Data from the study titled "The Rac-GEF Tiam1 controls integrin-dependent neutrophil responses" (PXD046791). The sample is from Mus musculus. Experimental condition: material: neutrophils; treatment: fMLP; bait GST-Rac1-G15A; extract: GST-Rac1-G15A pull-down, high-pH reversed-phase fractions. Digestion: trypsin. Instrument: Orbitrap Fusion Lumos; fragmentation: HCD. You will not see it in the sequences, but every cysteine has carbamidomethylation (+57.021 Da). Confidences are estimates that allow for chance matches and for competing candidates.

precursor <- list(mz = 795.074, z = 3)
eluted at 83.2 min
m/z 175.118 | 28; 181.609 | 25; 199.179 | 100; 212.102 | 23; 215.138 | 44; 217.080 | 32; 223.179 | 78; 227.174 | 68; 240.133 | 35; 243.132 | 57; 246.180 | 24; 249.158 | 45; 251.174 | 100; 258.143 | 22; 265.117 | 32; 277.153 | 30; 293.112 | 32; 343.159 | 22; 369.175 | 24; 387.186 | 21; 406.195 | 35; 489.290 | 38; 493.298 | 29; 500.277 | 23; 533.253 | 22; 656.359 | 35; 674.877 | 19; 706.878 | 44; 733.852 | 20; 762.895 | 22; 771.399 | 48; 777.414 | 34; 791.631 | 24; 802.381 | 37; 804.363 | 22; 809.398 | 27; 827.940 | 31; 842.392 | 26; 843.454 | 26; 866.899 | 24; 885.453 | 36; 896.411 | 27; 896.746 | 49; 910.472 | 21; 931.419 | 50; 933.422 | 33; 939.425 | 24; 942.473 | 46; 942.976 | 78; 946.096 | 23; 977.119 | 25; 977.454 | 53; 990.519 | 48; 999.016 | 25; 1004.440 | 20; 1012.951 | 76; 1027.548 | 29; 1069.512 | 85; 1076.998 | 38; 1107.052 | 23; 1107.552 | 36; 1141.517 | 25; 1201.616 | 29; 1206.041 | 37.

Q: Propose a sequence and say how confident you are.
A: GLSELNDIETGVQHILADM(ox)IAK (99%)

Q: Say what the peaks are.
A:
240.133	b3-H2O
258.143	b3
343.159	LND internal
369.175	b4-H2O
387.186	b4
656.359	y12²⁺
674.877	y13-CH4SO²⁺
706.878	y13²⁺
771.399	y14²⁺
777.414	y7
827.940	y15²⁺
885.453	y16²⁺
910.472	y17-CH4SO²⁺
942.473	y17²⁺
942.976	y17²⁺ M+1
999.016	y18²⁺
1027.548	y9
1107.052	y20²⁺
1107.552	y20²⁺ M+1